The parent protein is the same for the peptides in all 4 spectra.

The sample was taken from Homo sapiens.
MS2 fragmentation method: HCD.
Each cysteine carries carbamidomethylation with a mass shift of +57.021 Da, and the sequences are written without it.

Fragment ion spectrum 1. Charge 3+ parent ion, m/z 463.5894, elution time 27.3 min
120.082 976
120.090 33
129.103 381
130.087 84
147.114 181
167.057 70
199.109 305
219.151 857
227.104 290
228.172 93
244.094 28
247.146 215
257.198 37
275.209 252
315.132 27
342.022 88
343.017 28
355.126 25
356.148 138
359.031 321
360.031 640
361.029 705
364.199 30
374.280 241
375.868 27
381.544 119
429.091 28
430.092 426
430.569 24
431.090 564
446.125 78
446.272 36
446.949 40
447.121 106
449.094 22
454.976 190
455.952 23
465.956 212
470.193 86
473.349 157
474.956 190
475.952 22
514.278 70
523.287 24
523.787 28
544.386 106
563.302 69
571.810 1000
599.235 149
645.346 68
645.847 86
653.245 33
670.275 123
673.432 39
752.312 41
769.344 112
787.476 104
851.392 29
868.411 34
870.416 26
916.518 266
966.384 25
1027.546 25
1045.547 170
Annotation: y1+ = 147.11; y2+ = 275.21; y3+ = 374.28; y4+ = 473.35; y5+ = 544.39; y6+ = 673.43; y7+ = 787.48; y8+ = 916.52; y9++ = 523.29; y10++ = 571.81; y10+++ = 381.54; y11++ = 645.35; y11+++ = 430.57; b2+ = 247.15; y1-H2O+ = 129.10; y1-NH3+ = 130.09; y2-H2O+ = 257.20; y9-H2O+ = 1027.55; y9-H2O++ = 514.28; y10-NH3++ = 563.30; a2+ = 219.15; int(PE-CO) = 199.11; int(PE) = 227.10; int(VK) = 228.17; int(EN) = 244.09; int(NEA) = 315.13; int(PEE) = 356.15; int(PEEN) = 470.19; int(PEENE) = 599.24; int(PEENEA) = 670.28; imm F = 120.08; y9++ isotope = 523.79; y11++ isotope = 645.85
Match: VFPEENEAVVKK, 99%

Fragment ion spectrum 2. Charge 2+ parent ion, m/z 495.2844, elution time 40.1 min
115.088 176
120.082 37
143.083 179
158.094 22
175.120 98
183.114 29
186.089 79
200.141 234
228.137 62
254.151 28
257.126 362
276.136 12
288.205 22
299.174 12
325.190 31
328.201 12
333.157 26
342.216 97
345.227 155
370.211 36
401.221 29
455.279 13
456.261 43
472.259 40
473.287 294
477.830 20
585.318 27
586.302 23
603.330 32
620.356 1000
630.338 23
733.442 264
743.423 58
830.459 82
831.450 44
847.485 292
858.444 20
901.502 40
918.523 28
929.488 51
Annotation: y1+ = 175.12; y2+ = 288.21; y3+ = 345.23; y4+ = 473.29; y5+ = 620.36; y6+ = 733.44; y7+ = 847.49; y8+ = 918.52; b2+ = 143.08; b3+ = 257.13; b4+ = 370.21; y1-NH3+ = 158.09; y3-NH3+ = 328.20; y4-H2O+ = 455.28; y4-NH3+ = 456.26; y5-NH3+ = 603.33; y7-NH3+ = 830.46; y8-NH3+ = 901.50; a2+ = 115.09; a4+ = 342.22; int(AN) = 186.09; int(NI-CO) = 200.14; int(NI) = 228.14; int(FQ) = 276.14; int(ANI) = 299.17; int(FQG) = 333.16; imm F = 120.08
Match: AANIFQGIR, 99%

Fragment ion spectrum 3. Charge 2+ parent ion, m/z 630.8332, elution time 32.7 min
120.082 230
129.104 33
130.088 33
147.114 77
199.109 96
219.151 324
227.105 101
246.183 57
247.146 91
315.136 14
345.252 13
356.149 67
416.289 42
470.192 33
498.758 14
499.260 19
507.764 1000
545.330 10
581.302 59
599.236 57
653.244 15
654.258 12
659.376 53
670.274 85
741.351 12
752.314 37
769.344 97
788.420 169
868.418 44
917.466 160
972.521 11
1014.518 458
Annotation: y1+ = 147.11; y2+ = 246.18; y3+ = 345.25; y4+ = 416.29; y5+ = 545.33; y6+ = 659.38; y7+ = 788.42; y8+ = 917.47; y9+ = 1014.52; y9++ = 507.76; y10++ = 581.30; b2+ = 247.15; y1-H2O+ = 129.10; y1-NH3+ = 130.09; y9-H2O++ = 498.76; a2+ = 219.15; int(PE-CO) = 199.11; int(PE) = 227.11; int(PEE) = 356.15; int(PEEN) = 470.19; int(PEENE) = 599.24; int(PEENEA) = 670.27; imm F = 120.08
Match: VFPEENEAVVK, 99%

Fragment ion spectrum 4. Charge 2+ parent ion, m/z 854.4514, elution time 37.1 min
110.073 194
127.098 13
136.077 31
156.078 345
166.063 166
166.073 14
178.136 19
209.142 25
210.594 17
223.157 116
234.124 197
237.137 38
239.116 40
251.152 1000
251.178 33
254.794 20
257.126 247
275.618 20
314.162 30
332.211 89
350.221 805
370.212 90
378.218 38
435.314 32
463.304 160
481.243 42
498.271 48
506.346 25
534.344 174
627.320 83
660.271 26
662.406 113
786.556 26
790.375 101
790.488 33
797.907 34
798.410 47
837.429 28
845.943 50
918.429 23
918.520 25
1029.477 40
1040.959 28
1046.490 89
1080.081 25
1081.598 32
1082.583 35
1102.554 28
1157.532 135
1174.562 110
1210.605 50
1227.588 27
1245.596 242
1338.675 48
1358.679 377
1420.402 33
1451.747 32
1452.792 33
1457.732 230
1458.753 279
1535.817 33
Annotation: y1+ = 156.08; y2+ = 257.13; y3+ = 370.21; y4+ = 498.27; y5+ = 627.32; y6+ = 790.38; y7+ = 918.43; y8+ = 1046.49; y9+ = 1174.56; y10+ = 1245.60; y11+ = 1358.68; y12+ = 1457.73; y13++ = 797.91; b2+ = 251.15; b3+ = 350.22; b4+ = 463.30; b5+ = 534.34; b6+ = 662.41; b8+ = 918.52; b9+ = 1081.60; b10+ = 1210.61; b11+ = 1338.68; b12+ = 1451.75; y2-H2O+ = 239.12; y4-NH3+ = 481.24; y8-NH3+ = 1029.48; y9-NH3+ = 1157.53; y10-H2O+ = 1227.59; b3-H2O+ = 332.21; b13-NH3+ = 1535.82; a2+ = 223.16; a4+ = 435.31; a5+ = 506.35; parent-NH3++ = 845.94; int(HV-CO) = 209.14; int(HV) = 237.14; imm H = 110.07; imm Y = 136.08; y13++ isotope = 798.41
Match: LHVLAQQQYEQLTH, 99%

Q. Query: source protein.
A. Putative methyltransferase NSUN7 (NSUN7, Q8NE18).

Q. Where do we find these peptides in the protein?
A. AANIFQGIR (50-58), LHVLAQQQYEQLTH (411-424), VFPEENEAVVK (441-451), VFPEENEAVVKK (441-452).

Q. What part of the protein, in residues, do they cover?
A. 35/718 residues (5%).